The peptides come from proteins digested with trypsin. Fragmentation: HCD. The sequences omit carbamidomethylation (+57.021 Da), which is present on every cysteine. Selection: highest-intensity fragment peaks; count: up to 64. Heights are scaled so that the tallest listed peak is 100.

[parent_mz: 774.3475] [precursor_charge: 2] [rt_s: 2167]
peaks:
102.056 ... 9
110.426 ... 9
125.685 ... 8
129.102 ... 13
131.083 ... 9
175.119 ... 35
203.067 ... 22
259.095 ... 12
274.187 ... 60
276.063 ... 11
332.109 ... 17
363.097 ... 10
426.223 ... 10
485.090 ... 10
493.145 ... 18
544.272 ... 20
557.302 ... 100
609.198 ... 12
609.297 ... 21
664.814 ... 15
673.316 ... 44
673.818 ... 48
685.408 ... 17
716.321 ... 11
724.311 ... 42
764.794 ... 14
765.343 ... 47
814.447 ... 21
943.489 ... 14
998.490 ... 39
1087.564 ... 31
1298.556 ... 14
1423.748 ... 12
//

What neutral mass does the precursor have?
In daltons, 1546.680, from (m/z − 1.00728) × 2.

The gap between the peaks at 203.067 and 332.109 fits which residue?
Difference 129.042, in line with glutamate (E) (residue mass 129.043).

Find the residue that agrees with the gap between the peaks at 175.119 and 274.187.
gap=99.068; residue=valine (V); residue mass=99.068

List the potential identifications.
#1 SN(deam)EEGSEEKGPEVR [confident, 99%]

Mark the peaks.
y5 (557.30), y2 (274.19), y12++ iso1 (673.82), parent-H2O++ (765.34), y12++ (673.32), y1 (175.12), b2 (203.07), y7 (814.45), y10++ (544.27), y6 (685.41), b3 (332.11), y12-NH3++ (664.81), y8 (943.49), int(EE) (259.10), imm. E (102.06)

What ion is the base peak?
m/z 557.302 corresponds to y5, i.e. the last 5 residues (GPEVR), charge 1+.

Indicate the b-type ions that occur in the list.
b2 and b3.

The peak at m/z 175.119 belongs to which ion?
You are looking at y1 at m/z 175.119, which corresponds to the last residue (R), charge 1+.